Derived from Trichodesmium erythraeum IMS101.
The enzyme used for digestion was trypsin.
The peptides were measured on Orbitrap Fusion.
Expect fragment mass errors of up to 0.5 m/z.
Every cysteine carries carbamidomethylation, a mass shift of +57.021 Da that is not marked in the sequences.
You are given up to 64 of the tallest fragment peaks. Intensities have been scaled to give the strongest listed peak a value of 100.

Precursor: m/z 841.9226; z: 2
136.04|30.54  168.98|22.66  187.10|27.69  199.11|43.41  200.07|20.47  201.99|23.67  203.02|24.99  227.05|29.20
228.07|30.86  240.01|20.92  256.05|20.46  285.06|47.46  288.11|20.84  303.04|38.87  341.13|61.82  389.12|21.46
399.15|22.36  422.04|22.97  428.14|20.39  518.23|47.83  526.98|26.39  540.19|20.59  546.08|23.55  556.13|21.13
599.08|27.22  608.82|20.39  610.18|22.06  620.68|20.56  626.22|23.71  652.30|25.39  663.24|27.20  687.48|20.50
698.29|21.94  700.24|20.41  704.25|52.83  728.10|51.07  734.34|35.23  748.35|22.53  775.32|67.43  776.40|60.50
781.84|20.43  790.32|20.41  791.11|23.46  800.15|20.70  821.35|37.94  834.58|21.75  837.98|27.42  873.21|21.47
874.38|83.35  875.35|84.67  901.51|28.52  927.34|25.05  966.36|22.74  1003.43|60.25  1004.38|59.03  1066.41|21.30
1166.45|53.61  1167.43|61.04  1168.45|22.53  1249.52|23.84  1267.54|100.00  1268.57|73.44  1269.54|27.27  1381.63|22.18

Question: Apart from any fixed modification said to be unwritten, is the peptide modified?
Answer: No modification to report.

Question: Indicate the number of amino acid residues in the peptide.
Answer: A total of 14 residues.

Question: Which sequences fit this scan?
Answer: SNTLTYEVAWELTR
Assignment confidence: 99%
Not ruled out: n/a

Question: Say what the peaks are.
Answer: 1267.54 -> y10 | 874.38 -> y7 | 1268.57 -> y10 isotope | 775.32 -> y6 | 1003.43 -> y8 | 1166.45 -> y9 | 704.25 -> y5 | 518.23 -> y4 | 285.06 -> b3-H2O | 303.04 -> b3 | 136.04 -> Y immonium | 663.24 -> b6-NH3 | 652.30 -> a6 | 1249.52 -> y10-H2O | 201.99 -> b2 | 399.15 -> b4-NH3 | 389.12 -> y3

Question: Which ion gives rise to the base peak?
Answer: m/z: 1267.54 | Ion: y10 | Description: the last 10 residues (TYEVAWELTR), charge 1+